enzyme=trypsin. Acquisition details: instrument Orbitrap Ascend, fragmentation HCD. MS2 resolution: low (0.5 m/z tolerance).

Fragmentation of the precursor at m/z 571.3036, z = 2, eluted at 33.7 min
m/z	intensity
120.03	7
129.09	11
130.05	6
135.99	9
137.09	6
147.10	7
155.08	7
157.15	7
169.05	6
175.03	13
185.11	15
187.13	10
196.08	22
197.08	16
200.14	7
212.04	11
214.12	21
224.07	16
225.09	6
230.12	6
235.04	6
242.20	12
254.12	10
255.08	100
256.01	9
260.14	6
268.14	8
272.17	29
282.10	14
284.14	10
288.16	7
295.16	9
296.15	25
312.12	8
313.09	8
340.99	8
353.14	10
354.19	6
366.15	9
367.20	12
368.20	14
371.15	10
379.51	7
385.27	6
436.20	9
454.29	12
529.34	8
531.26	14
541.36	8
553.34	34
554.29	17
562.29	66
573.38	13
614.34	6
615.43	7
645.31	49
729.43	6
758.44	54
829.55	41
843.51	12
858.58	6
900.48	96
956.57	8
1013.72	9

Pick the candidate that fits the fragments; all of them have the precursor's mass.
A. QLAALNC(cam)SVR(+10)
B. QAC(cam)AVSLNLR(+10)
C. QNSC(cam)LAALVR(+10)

A
Matched ions (b and y): 13 for A, 3 for B and 4 for C.

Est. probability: 99%
Ions assigned: 900.48 (y8) | 562.29 (parent-H2O 2+) | 758.44 (y6) | 645.31 (y5) | 829.55 (y7) | 296.15 (b3-NH3) | 214.12 (a2) | 224.07 (b2-H2O) | 185.11 (y1) | 531.26 (y4) | 367.20 (b4-NH3) | 242.20 (b2) | 284.14 (y2) | 371.15 (y3) | 353.14 (y3-H2O) | 366.15 (b4-H2O) | 295.16 (b3-H2O)